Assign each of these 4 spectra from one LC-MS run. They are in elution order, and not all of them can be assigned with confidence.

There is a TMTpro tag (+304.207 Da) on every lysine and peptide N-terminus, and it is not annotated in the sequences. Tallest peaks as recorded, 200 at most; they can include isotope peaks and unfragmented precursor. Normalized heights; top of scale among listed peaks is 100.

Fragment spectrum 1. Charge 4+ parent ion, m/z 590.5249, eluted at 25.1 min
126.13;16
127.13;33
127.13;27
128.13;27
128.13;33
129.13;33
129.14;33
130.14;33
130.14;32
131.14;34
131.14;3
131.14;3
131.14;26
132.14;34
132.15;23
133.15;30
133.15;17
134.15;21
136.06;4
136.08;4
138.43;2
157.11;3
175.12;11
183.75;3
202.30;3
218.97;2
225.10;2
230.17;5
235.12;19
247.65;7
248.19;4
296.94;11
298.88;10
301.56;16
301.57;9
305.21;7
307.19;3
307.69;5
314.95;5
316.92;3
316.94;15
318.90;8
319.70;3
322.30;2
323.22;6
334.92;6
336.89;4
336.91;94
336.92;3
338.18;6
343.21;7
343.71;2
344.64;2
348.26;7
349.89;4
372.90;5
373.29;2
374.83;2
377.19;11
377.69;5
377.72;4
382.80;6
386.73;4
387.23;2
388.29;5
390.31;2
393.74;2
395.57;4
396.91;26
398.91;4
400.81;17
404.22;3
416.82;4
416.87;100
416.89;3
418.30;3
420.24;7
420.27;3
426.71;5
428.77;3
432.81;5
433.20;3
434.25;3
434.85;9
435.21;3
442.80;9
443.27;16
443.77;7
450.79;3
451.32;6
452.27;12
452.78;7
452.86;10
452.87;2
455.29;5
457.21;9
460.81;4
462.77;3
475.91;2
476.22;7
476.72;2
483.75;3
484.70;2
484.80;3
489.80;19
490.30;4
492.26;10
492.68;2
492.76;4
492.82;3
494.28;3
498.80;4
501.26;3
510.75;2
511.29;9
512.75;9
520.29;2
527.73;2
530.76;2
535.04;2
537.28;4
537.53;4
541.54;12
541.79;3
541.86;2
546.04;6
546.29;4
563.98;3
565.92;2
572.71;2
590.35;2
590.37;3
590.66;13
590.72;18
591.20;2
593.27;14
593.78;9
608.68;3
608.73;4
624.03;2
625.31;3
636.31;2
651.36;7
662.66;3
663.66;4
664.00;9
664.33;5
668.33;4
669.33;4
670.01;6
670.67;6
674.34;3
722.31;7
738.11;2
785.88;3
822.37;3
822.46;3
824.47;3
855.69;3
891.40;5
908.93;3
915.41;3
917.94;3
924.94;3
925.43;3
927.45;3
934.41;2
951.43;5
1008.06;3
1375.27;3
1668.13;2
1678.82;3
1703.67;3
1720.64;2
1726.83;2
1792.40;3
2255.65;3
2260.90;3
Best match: DKGS(ph)PHS(ph)EGSDRYR
Confidence in the match: leaning, 80%
Alternatives: DKGS(ph)PHSEGS(ph)DRYR - doubtful, 5%
From protein: Glutamate receptor ionotropic, NMDA 2A (Grin2a, P35436)
Fragment annotation (top candidate): 175.12 -> y1, 338.18 -> y2, 494.28 -> y3, 247.65 -> y3^2, 377.19 -> y6^2, 420.24 -> b1, 455.29 -> b3^2, 157.11 -> y1-H2O, 951.43 -> y8-H3PO4, 476.22 -> y8-H3PO4^2, 593.27 -> y10-H3PO4^2, 489.80 -> b4-H3PO4^2, 136.08 -> immonium Y, 305.21 -> tag ion, 126.13 -> reporter, 127.13 -> reporter, 127.13 -> reporter, 128.13 -> reporter, 128.13 -> reporter, 129.13 -> reporter, 129.14 -> reporter, 130.14 -> reporter, 130.14 -> reporter, 131.14 -> reporter, 131.14 -> reporter, 131.14 -> reporter, 131.14 -> reporter, 132.14 -> reporter, 132.15 -> reporter, 133.15 -> reporter, 133.15 -> reporter, 134.15 -> reporter, 377.69 -> y6^2 M+1, 476.72 -> y8-H3PO4^2 M+1, 490.30 -> b4-H3PO4^2 M+1, 593.78 -> y10-H3PO4^2 M+1

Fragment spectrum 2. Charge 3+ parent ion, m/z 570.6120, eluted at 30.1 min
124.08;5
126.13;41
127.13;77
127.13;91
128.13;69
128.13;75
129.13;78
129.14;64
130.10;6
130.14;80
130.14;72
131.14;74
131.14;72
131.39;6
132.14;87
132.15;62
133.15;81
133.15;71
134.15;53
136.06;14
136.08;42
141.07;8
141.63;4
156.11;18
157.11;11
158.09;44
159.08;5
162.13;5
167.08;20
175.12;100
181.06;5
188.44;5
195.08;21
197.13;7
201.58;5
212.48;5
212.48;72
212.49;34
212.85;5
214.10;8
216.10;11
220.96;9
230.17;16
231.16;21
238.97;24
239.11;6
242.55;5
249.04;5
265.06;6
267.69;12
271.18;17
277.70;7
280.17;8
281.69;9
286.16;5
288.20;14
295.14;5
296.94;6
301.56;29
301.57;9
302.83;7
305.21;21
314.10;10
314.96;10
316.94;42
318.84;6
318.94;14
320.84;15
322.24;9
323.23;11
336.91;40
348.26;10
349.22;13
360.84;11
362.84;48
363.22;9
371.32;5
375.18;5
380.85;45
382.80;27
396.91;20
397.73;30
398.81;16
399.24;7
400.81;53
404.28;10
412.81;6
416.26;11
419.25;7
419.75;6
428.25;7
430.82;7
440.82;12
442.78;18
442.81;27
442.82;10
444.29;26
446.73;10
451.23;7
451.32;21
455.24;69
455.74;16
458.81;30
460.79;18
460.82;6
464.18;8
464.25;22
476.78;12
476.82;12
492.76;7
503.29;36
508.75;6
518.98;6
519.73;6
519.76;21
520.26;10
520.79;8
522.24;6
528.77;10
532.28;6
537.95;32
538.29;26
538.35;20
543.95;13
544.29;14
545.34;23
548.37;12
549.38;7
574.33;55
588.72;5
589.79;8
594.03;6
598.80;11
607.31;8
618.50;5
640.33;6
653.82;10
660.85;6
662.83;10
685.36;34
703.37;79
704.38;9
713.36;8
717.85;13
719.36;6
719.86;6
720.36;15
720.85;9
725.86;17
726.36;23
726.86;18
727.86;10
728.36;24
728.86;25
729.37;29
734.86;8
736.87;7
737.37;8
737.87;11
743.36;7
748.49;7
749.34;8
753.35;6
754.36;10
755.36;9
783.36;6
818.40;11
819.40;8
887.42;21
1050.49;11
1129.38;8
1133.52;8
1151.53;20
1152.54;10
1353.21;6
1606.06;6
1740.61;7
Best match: RTYS(ph)DEASQLR
Confidence in the match: confident, 99%
Alternatives: -
Modifications: phosphorylation on S4; From protein: Rab11 family-interacting protein 5 (Rab11fip5, Q8R361)
Fragment annotation: 175.12 -> y1, 288.20 -> y2, 416.26 -> y3, 503.29 -> y4, 574.33 -> y5, 703.37 -> y6, 818.40 -> y7, 231.16 -> b1^2, 281.69 -> b2^2, 363.22 -> b3^2, 157.11 -> y1-H2O, 158.09 -> y1-NH3, 271.18 -> y2-NH3, 399.24 -> y3-NH3, 685.36 -> y6-H2O, 887.42 -> y8-H3PO4, 1050.49 -> y9-H3PO4, 1151.53 -> y10-H3PO4, 545.34 -> b2-NH3, 397.73 -> b4-H3PO4^2, 455.24 -> b5-H3PO4^2, 519.76 -> b6-H3PO4^2, 598.80 -> b8-H3PO4^2, 662.83 -> b9-H3PO4^2, 537.95 -> p-H3PO4^3, 136.08 -> immonium Y, 305.21 -> tag ion, 126.13 -> reporter, 127.13 -> reporter, 127.13 -> reporter, 128.13 -> reporter, 128.13 -> reporter, 129.13 -> reporter, 129.14 -> reporter, 130.14 -> reporter, 130.14 -> reporter, 131.14 -> reporter, 131.14 -> reporter, 132.14 -> reporter, 132.15 -> reporter, 133.15 -> reporter, 133.15 -> reporter, 134.15 -> reporter, 455.74 -> b5-H3PO4^2 M+1, 520.26 -> b6-H3PO4^2 M+1, 538.29 -> p-H3PO4^3 M+1, 704.38 -> y6 M+1, 819.40 -> y7 M+1, 1152.54 -> y10-H3PO4 M+1

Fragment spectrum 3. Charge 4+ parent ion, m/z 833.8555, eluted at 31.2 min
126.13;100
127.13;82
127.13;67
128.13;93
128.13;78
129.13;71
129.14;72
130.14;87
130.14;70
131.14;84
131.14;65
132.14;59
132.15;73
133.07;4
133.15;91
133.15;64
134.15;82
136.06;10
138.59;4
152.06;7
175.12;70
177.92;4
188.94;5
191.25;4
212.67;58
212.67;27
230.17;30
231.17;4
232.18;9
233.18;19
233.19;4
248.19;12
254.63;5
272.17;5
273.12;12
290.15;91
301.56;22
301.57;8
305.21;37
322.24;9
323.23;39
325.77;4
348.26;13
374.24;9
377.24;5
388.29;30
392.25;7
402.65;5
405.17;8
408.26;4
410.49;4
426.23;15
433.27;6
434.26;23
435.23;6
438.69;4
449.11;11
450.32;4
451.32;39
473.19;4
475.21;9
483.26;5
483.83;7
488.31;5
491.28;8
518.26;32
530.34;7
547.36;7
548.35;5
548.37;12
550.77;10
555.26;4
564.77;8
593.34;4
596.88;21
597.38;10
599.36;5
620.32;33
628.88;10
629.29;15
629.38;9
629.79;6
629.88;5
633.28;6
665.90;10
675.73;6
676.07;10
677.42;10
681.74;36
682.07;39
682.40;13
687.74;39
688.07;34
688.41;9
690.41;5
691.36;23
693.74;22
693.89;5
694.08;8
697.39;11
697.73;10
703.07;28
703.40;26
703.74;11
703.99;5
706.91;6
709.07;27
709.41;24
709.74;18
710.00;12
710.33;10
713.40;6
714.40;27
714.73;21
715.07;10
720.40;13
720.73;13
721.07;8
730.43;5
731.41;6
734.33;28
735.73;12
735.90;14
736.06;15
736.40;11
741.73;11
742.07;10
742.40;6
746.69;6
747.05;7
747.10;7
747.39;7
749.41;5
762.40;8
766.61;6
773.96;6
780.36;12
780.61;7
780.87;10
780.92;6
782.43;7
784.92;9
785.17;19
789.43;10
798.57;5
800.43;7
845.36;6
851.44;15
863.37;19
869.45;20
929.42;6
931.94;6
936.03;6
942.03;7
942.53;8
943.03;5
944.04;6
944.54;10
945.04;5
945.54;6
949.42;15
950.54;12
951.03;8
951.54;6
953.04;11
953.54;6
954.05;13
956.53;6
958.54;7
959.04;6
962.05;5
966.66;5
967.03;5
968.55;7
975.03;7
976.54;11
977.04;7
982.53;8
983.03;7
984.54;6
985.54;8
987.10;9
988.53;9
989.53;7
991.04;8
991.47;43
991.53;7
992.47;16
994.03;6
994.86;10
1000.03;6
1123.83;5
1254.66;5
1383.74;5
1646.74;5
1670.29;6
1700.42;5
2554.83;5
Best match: EGEAAGGDHETES(ph)TS(ph)DKETDIDDR
Confidence in the match: doubtful, 30%
Alternatives: EGEAAGGDHETEST(ph)S(ph)DKETDIDDR - doubtful, 15%; EGEAAGGDHET(ph)ES(ph)TSDKETDIDDR - doubtful, 15%; EGEAAGGDHETES(ph)T(ph)SDKETDIDDR - doubtful, 15%
Fragment annotation (top candidate): 175.12 -> y1, 290.15 -> y2, 405.17 -> y3, 518.26 -> y4, 633.28 -> y5, 734.33 -> y6, 863.37 -> y7, 434.26 -> b1, 491.28 -> b2, 620.32 -> b3, 691.36 -> b4, 762.40 -> b5, 991.47 -> b8, 564.77 -> b9^2, 629.29 -> b10^2, 273.12 -> y2-NH3, 845.36 -> y7-H2O, 305.21 -> tag ion, 126.13 -> reporter, 127.13 -> reporter, 127.13 -> reporter, 128.13 -> reporter, 128.13 -> reporter, 129.13 -> reporter, 129.14 -> reporter, 130.14 -> reporter, 130.14 -> reporter, 131.14 -> reporter, 131.14 -> reporter, 132.14 -> reporter, 132.15 -> reporter, 133.15 -> reporter, 133.15 -> reporter, 134.15 -> reporter, 629.79 -> b10^2 M+1, 992.47 -> b8 M+1

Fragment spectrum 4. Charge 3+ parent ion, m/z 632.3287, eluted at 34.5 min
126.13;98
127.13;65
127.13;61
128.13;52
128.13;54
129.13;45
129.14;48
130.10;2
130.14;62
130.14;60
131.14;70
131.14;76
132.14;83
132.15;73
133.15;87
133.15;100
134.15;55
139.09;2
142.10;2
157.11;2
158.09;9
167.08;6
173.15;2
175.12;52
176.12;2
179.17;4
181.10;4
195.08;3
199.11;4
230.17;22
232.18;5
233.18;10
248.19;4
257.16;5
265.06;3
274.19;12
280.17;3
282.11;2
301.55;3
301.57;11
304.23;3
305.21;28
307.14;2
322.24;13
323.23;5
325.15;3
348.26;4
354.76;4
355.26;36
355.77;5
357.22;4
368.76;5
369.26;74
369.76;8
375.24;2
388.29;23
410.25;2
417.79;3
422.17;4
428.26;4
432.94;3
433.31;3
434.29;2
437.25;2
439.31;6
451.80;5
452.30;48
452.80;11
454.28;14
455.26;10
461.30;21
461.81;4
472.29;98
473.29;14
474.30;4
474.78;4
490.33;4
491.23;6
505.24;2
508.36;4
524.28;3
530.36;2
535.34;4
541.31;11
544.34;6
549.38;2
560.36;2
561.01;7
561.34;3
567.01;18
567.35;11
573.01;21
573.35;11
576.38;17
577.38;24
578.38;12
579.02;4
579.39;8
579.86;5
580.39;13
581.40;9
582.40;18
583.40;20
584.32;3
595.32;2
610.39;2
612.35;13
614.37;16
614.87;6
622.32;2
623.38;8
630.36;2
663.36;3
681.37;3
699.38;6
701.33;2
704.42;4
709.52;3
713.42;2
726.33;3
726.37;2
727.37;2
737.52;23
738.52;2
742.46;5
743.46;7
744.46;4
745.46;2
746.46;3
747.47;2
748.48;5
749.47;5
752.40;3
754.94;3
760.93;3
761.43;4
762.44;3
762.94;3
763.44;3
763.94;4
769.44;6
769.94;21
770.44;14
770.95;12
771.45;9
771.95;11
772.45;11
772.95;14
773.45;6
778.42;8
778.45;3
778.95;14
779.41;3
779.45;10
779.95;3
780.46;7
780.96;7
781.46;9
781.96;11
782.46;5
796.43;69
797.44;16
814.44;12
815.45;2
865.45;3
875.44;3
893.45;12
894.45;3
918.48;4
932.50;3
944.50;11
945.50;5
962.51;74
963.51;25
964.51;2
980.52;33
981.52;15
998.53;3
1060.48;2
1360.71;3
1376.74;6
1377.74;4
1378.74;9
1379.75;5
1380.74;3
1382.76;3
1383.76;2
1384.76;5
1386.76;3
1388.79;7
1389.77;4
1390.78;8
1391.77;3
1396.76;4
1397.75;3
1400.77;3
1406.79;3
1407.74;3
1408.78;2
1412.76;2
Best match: KPS(ph)PSAS(ph)PTVR
Confidence in the match: fairly confident, 95%
Alternatives: -
Modifications: phosphorylation on S3 and phosphorylation on S7; From protein: MICAL-like protein 1 (Micall1, Q8BGT6)
Fragment annotation: 175.12 -> y1, 274.19 -> y2, 375.24 -> y3, 472.29 -> y4, 737.52 -> b1, 369.26 -> b1^2, 417.79 -> b2^2, 157.11 -> y1-H2O, 158.09 -> y1-NH3, 257.16 -> y2-NH3, 357.22 -> y3-H2O, 454.28 -> y4-H2O, 455.26 -> y4-NH3, 541.31 -> y5-H3PO4, 612.35 -> y6-H3PO4, 699.38 -> y7-H3PO4, 796.43 -> y8-H3PO4, 1060.48 -> y10-H3PO4, 452.30 -> b3-H3PO4^2, 544.34 -> b5-H3PO4^2, 584.32 -> b5-H2O^2, 579.86 -> b6-H3PO4^2, 663.36 -> b7-H3PO4^2, 709.52 -> a1, 305.21 -> tag ion, 126.13 -> reporter, 127.13 -> reporter, 127.13 -> reporter, 128.13 -> reporter, 128.13 -> reporter, 129.13 -> reporter, 129.14 -> reporter, 130.14 -> reporter, 130.14 -> reporter, 131.14 -> reporter, 131.14 -> reporter, 132.14 -> reporter, 132.15 -> reporter, 133.15 -> reporter, 133.15 -> reporter, 134.15 -> reporter, 176.12 -> y1 M+1, 369.76 -> b1^2 M+1, 452.80 -> b3-H3PO4^2 M+1, 473.29 -> y4 M+1, 738.52 -> b1 M+1, 797.44 -> y8-H3PO4 M+1

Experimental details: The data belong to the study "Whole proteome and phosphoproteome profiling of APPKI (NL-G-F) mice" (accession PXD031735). This one is from Mus musculus. Experimental condition: material: brain. For digestion, trypsin was used. Peptides were fragmented with HCD and the spectra were recorded on Q Exactive HF.